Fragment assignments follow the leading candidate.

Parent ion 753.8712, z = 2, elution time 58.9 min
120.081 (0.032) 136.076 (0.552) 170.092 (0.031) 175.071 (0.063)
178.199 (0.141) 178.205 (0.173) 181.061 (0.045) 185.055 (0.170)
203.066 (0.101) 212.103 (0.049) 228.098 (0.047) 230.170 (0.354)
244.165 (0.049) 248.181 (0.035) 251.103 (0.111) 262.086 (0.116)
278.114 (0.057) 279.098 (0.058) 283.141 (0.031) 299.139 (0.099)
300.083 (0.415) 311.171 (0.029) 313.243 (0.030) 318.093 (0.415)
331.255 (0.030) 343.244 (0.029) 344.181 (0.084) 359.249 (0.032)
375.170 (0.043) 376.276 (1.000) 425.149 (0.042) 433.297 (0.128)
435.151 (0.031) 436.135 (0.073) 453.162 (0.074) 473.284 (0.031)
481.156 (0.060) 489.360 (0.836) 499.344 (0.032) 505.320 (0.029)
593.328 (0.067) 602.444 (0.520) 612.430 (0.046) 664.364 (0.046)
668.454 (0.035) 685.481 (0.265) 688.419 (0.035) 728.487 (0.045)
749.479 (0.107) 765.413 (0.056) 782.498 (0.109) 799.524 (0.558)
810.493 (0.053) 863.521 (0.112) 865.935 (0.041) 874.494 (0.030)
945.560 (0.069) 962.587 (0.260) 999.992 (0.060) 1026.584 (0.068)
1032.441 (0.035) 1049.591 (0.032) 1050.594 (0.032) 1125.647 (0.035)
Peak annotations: y1 +K(tmt) 376.28, y2 +L 489.36, y3 +L 602.44, y4 +M(ox) 749.48, y5 +N 863.52, y6 +Y 1026.58, b2 +DS 203.07, b3 +D 318.09, b4 +Y 481.16, y1-NH3 359.25, y4-CH4SO 685.48, y5-CH4SO 799.52, y6-CH4SO 962.59, y7-CH4SO 1125.65, b2-H2O 185.06, b3-H2O 300.08, a2 175.07, a4 453.16, int. DY-CO 251.10, int. NM(ox) 262.09, int. YN 278.11, int. DY 279.10, int. NM(ox)L 375.17, int. YNM(ox) 425.15, Y immonium 136.08, tag ion 230.17
Top hit: DSDYYNM(ox)LLK(tmt) (0.99)
Molecular formula: C64[13C]4H104N13[15N]O22S
Calculated mass: 1505.7275 Da
Mass error: +0.2 ppm
Intensity explained: 76%
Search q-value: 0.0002
Protein match: AP-2 complex subunit beta (Ap2b1, Q9DBG3)
Location: 273-282
Organism: Mus musculus
Precursor neutral mass: 1505.728 Da
Order not shown by the fragments: D1-S2

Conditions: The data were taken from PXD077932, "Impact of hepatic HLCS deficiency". The origin of the sample is Mus musculus. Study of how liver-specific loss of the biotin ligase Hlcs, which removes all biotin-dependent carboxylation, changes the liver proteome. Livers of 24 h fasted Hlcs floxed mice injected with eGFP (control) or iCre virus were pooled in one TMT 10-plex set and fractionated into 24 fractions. Sample details: run type: fraction series; material: liver; genotype: Hlcs floxed; time: 24 h fasted; tmt mix: eGFP-injected control and iCre-injected Hlcs liver knockout; fraction: 19. The digestion used trypsin. Fragment spectra were generated by HCD and measured on Orbitrap Fusion Lumos.